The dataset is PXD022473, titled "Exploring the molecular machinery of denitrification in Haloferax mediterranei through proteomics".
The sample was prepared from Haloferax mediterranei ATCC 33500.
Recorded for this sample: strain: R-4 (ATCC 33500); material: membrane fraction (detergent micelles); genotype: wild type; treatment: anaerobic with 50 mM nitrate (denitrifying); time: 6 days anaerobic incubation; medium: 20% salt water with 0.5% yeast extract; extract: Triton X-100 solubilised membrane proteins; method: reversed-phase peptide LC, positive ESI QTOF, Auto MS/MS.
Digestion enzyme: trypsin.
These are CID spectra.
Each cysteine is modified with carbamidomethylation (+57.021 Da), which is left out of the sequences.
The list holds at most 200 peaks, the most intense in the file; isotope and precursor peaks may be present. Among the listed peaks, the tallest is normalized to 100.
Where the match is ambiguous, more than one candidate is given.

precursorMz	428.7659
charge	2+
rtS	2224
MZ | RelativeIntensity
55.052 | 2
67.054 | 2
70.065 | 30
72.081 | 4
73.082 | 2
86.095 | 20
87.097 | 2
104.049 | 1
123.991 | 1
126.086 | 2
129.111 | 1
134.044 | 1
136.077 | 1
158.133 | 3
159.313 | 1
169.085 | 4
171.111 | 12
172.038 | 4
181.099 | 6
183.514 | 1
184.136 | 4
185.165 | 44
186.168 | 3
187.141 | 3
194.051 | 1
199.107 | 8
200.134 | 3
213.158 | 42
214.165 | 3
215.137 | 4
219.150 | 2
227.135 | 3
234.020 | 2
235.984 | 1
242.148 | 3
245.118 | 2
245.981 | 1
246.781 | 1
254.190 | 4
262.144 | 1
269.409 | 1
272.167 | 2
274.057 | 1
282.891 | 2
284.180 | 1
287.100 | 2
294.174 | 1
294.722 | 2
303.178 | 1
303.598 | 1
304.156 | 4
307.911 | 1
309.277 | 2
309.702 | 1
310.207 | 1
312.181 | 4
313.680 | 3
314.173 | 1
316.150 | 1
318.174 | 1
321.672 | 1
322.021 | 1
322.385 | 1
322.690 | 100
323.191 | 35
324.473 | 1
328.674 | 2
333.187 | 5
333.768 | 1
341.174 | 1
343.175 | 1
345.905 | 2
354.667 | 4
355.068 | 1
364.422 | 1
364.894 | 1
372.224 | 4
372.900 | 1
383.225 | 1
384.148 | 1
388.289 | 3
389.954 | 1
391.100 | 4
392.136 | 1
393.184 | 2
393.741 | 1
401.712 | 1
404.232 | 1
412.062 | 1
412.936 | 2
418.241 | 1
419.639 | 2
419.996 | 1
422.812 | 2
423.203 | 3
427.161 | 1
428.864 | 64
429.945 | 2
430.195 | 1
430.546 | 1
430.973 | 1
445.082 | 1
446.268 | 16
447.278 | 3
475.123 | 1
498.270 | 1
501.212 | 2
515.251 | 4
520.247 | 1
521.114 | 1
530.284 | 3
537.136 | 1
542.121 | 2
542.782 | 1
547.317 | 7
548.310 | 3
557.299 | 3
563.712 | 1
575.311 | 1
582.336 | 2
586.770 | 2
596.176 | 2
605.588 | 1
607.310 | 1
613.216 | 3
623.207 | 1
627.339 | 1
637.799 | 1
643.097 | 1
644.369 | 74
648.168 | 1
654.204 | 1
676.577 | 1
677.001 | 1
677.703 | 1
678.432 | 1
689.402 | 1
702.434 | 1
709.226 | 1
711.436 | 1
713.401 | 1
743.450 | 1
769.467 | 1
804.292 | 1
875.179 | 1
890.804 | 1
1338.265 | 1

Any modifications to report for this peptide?
No, there is none to report.

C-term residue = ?
R, arginine.

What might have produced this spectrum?
IVPTLASR
Assignment confidence: 0.99

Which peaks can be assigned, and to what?
333.187 is y(3) +ASR; 446.268 is y(4) +L; 547.317 is y(5) +T; 644.369 is y(6) +P; 322.690 is y(6)^2; 743.450 is y(7) +V; 372.224 is y(7)^2; 213.158 is b(2) +IV; 310.207 is b(3) +P; 530.284 is y(5)-17; 627.339 is y(6)-17; 313.680 is y(6)-18^2; 314.173 is y(6)-17^2; 185.165 is a(2); 171.111 is internal PT-28; 199.107 is internal PT; 215.137 is internal TL; 383.225 is internal PTLA; 70.065 is Imm-P; 72.081 is Imm-V; 86.095 is Imm-L/I; 87.097 is Imm-L/I iso1; 186.168 is a(2) iso1; 323.191 is y(6)^2 iso1